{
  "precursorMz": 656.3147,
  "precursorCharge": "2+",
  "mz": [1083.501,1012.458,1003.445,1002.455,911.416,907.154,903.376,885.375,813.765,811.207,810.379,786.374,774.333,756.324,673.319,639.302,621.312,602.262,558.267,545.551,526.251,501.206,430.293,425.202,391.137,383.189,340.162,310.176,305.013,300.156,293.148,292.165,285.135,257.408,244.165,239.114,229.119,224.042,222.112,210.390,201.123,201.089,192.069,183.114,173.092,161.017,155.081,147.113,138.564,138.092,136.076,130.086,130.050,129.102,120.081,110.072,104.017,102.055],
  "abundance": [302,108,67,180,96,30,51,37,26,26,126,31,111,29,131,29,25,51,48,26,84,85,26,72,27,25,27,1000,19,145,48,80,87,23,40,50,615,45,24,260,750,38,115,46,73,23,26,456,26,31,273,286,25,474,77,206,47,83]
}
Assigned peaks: 147.113 [y1 +K] | 310.176 [y2 +Y] | 425.202 [y3 +D] | 526.251 [y4 +T] | 673.319 [y5 +F] | 810.379 [y6 +H] | 911.416 [y7 +T] | 1012.458 [y8 +T] | 1083.501 [y9 +A] | 229.119 [b2 +VE] | 300.156 [b3 +A] | 639.302 [b6 +TTH] | 786.374 [b7 +F] | 1002.455 [b9 +TD] | 129.102 [y1-H2O] | 130.086 [y1-NH3] | 292.165 [y2-H2O] | 293.148 [y2-NH3] | 383.189 [b4-H2O] | 201.123 [a2] | 155.081 [AT-H2O internal] | 173.092 [AT internal] | 201.089 [EA internal] | 239.114 [TH internal] | 285.135 [HF internal] | 340.162 [TTH internal] | 501.206 [HFTD internal] | 102.055 [E immonium] | 110.072 [H immonium] | 120.081 [F immonium] | 136.076 [Y immonium]
Possible identities:
#1 VEATTHFTDYK: 0.99
Formula: C59H86N14O20
Precursor mass error: +0.4 ppm
Intensity explained: 82%
Bonds covered: 9 of 10
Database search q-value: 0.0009
Organism: Bacillus subtilis
Peptide ends: one end was not made by the enzyme
Stretches of unproven order: V1-E2

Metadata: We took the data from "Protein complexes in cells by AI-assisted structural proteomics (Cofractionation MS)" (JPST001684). The sample comes from Bacillus subtilis subsp. subtilis str. 168. The sample: strain: 168. Proteolysis was carried out with trypsin. The data come from Q Exactive.